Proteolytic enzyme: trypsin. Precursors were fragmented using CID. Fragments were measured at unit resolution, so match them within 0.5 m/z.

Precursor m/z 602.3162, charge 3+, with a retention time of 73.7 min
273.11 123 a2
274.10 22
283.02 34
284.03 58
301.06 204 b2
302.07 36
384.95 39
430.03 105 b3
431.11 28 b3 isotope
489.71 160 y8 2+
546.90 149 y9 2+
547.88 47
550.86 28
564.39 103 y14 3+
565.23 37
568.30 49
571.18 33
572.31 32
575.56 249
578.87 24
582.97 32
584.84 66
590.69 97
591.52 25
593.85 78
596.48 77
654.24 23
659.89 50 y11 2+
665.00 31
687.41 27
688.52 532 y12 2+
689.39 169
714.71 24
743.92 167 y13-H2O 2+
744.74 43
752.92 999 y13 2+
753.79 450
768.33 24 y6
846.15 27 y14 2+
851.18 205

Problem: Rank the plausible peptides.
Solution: NWEGLLNPLHDDLLR
How sure: 0.99